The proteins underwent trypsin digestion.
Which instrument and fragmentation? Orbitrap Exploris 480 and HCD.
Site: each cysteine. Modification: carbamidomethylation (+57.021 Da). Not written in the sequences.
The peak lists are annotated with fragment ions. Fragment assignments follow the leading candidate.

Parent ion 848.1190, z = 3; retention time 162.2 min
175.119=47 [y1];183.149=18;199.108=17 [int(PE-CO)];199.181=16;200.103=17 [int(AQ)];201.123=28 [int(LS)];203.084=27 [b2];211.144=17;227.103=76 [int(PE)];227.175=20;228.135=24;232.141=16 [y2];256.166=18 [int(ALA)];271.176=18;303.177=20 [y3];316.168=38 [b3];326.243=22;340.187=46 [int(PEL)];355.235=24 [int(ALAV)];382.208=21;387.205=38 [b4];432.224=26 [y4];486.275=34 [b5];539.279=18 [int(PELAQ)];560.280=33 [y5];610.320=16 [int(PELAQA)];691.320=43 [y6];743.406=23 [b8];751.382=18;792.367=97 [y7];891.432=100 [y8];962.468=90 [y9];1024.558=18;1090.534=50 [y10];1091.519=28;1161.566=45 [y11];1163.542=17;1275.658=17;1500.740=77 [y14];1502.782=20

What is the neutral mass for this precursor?
2541.335 Da, which is the difference m/z − 1.00728 multiplied by 3.

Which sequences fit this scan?
MALAVLSGLSVPELAQAVTMQEAGR, probability 99%

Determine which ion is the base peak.
The ion y8 accounts for m/z 891.432: the last 8 residues (VTMQEAGR), charge 1+.

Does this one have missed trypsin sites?
There are none.